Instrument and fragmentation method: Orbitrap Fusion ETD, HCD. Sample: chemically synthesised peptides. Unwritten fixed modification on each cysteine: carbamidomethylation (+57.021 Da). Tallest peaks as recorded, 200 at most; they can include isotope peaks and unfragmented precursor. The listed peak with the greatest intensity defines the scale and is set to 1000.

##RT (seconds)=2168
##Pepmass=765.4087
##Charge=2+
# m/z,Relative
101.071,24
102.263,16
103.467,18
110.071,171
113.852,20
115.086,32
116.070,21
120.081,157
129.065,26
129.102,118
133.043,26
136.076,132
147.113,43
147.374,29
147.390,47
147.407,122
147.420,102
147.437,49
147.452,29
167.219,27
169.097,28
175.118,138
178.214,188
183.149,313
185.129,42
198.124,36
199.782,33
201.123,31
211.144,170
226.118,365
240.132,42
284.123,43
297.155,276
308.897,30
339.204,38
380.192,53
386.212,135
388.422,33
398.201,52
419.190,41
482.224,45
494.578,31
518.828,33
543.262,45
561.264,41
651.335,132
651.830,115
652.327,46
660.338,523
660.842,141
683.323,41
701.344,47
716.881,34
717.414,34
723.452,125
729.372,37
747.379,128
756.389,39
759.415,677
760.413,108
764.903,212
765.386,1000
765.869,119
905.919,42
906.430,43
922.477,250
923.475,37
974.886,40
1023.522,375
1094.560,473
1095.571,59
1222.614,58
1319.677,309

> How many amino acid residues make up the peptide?
13 amino acid residues.

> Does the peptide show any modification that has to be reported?
No, nothing to report.

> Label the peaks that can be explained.
175.12 is y1 +R, 386.21 is y3 +PN, 759.42 is y6 +PYL, 922.48 is y7 +Y, 1023.52 is y8 +T, 1094.56 is y9 +A, 1222.61 is y10 +Q, 1319.68 is y11 +P, 660.34 is y11++, 716.88 is y12++ +L, 211.14 is b2 +PL, 651.34 is y11-H2O++, 183.15 is a2, 198.12 is internal-PQ-CO, 226.12 is internal-PQ, 297.16 is internal-PQA, 339.20 is internal-LPQ, 398.20 is internal-PQAT, 561.26 is internal-PQATY, 101.07 is Imm-Q, 136.08 is Imm-Y, 651.83 is y11-H2O++ isotope, 652.33 is y11-H2O++ 2nd isotope, 660.84 is y11++ isotope, 760.41 is y6 isotope, 923.48 is y7 isotope, 1095.57 is y9 isotope

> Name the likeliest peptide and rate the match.
PLPQATYPYLPNR - 0.99

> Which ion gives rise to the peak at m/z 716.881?
The annotation at m/z 716.881 is y12++, which stands for the last 12 residues (LPQATYPYLPNR), charge 2+.

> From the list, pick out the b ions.
b2.